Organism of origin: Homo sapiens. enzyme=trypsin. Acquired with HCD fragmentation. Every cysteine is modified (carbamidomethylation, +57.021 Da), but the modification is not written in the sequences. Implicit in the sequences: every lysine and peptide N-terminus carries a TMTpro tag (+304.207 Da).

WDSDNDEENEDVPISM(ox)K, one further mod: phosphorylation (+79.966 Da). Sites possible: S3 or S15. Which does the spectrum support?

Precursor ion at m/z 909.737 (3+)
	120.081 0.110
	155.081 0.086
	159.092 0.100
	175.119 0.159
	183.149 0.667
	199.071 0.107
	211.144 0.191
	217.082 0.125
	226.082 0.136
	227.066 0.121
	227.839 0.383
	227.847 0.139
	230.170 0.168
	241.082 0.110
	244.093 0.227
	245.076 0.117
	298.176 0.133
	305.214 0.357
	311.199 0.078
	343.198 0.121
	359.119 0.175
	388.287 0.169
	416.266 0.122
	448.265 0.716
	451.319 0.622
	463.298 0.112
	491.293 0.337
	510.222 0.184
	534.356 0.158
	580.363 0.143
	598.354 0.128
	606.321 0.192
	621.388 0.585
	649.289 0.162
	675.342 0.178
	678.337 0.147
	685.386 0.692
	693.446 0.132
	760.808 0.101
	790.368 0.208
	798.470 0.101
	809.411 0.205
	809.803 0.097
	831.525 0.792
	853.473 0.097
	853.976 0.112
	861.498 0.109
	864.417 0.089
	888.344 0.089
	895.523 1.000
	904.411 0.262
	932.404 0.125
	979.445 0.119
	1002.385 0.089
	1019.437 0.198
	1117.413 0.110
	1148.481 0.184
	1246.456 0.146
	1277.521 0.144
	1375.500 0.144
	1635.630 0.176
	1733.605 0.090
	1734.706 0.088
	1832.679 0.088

The modification must be on S3, not on S15, to fit y5++ at 448.265, y3 at 685.386 and y5 at 895.523. Site = S3; peptide = WDS(ph)DNDEENEDVPISM(ox)K.

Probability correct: 0.99
Peak annotations: 895.523 y5, 831.525 y5-CH4SO, 448.265 y5++, 685.386 y3, 183.149 PI-CO internal, 451.319 y1, 621.388 y3-CH4SO, 305.214 intact tag, 491.293 b1, 904.411 b5-H3PO4, 244.093 EN internal, 790.368 b4-H3PO4, 1019.437 b6-H3PO4, 606.321 b2, 211.144 PI internal, 1148.481 b7-H3PO4, 675.342 b3-H3PO4, 1635.630 b11-H3PO4, 359.119 NDE internal, 534.356 y2-CH4SO, 1246.456 b7, 1277.521 b8-H3PO4, 1375.500 b8, 226.082 EN-H2O internal, 298.176 PIS internal, 598.354 y2, 217.082 DE-CO internal, 416.266 y5-CH4SO++, 343.198 y3++, 227.066 DE-H2O internal, 245.076 DE internal, 463.298 a1, 1117.413 b6, 798.470 y4, 159.092 Imm-W, 1733.605 b11, 888.344 b4, 1002.385 b5, 1832.679 b12, 1734.706 b12-H3PO4, 311.199 y3-CH4SO++